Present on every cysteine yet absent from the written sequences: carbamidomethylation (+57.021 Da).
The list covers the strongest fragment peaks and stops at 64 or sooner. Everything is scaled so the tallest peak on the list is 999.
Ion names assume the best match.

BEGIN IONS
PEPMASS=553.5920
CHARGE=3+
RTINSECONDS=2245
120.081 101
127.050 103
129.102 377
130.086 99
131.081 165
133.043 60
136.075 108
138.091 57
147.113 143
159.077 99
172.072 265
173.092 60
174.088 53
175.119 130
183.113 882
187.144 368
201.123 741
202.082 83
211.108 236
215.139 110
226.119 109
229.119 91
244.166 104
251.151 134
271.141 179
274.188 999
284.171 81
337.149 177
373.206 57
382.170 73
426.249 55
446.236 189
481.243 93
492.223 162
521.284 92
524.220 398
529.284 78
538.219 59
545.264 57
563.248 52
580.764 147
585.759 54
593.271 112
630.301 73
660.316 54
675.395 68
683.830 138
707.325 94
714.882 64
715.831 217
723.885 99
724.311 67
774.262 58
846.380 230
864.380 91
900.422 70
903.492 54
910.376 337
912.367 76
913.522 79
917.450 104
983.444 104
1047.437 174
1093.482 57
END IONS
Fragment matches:
175.119 → y1
274.188 → y2
446.236 → y4
593.271 → y5
724.311 → y6
910.376 → y8
1047.437 → y9
524.220 → y9(2+)
580.764 → y10(2+)
630.301 → y11(2+)
715.831 → y13(2+)
229.119 → b2
660.316 → y6-CH4SO
846.380 → y8-CH4SO
983.444 → y9-CH4SO
492.223 → y9-CH4SO(2+)
683.830 → y13-CH4SO(2+)
211.108 → b2-H2O
382.170 → b4-H2O
481.243 → b5-H2O
917.450 → b9-H2O
201.123 → a2
172.072 → internal-GN
251.151 → internal-LH
271.141 → internal-VGN
Match: EVGNVLHGEMM[Oxidation]GDVR
Est. probability: 95%
Modifications: oxidation on M11; Molecular formula: C67H111N21O24S2; Calculated monoisotopic mass: 1657.7552 Da; Precursor mass error: -0.6 ppm; Explained intensity: 54%; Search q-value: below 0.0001; Protein match: Complement component c3-1 (C3, F8R8R0); Protein's organism: Dicentrarchus labrax

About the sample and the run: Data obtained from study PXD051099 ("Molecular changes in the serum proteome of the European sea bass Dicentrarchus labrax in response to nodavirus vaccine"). Source organism: Dicentrarchus labrax. Experimental condition: material: blood serum. The proteins underwent trypsin digestion. The instrument in this experiment was Orbitrap Exploris 480.